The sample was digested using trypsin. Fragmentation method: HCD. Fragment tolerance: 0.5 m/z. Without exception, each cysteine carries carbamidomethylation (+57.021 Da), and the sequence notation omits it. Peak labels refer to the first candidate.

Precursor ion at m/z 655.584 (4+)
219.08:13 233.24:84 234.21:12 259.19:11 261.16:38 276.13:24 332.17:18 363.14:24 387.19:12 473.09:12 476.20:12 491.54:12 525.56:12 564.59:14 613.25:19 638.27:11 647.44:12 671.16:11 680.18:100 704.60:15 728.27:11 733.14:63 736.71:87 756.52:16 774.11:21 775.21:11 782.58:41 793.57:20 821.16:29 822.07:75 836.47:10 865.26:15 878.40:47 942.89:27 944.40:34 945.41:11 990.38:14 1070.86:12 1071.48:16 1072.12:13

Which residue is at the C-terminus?
Lysine (K).

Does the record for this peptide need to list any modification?
No, none to report.

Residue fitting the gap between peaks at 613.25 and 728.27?
The gap is 115.02, which matches aspartate (D), residue mass 115.03.

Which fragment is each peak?
233.24 (a2) | 259.19 (y2-NH3) | 261.16 (b2) | 276.13 (y2) | 332.17 (b3) | 363.14 (y3) | 476.20 (y4) | 491.54 (y13+++) | 613.25 (y5) | 680.18 (y12++) | 728.27 (y6) | 736.71 (y13++) | 865.26 (b8) | 878.40 (y16++) | 942.89 (y17++) | 990.38 (y8) | 1071.48 (y20++)

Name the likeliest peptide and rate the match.
#1 FIAFGAEELGLLGSSHYVDHLSEK 99%

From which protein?
Aminopeptidase YwaD (ywaD, P25152), residues 288 to 311.